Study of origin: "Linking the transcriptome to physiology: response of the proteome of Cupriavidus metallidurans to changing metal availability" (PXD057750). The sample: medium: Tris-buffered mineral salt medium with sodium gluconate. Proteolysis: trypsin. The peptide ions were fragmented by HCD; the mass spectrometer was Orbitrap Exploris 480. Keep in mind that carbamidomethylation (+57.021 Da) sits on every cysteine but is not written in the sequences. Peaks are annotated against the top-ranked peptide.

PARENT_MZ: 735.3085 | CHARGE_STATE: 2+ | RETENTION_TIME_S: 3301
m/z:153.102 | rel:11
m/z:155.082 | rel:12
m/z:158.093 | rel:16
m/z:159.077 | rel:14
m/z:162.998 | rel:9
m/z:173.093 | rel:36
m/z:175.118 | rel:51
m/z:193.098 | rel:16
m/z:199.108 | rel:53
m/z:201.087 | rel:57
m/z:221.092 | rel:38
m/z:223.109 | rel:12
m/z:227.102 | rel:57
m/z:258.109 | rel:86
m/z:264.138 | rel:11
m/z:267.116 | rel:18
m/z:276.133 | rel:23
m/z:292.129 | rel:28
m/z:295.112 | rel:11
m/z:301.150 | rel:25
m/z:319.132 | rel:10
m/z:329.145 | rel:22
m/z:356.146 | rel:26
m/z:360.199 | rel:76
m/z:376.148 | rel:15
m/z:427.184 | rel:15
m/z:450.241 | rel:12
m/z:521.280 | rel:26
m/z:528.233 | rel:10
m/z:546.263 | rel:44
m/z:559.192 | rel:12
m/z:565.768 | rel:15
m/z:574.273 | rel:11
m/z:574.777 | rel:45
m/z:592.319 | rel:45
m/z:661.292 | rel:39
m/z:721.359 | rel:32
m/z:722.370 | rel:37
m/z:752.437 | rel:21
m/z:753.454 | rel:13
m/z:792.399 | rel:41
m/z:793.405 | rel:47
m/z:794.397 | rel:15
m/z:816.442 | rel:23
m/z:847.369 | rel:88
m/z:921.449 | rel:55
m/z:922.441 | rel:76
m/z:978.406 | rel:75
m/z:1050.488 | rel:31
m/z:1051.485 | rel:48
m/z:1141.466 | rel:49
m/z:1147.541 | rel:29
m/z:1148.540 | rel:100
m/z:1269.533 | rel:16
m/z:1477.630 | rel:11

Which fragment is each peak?
175.118 y1 | 360.199 y3 | 546.263 y5 | 661.292 y6 | 847.369 y7 | 978.406 y8 | 1141.466 y9 | 1269.533 y11 | 201.087 b2 | 258.109 b3 | 329.145 b4 | 158.093 y1-NH3 | 173.093 a2 | 301.150 a4 | 292.129 int. GAY

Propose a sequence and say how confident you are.
AEGAYMWDADGQR
Chance of being right: 0.99
Apparently also in the isolation window: YGTPEEAEAAGFAR (2+), giving 221.092 b2 | 521.280 y5 | 592.319 y6 | 721.359 y7 | 792.399 y8 | 921.449 y9 | 1050.488 y10 | 1147.541 y11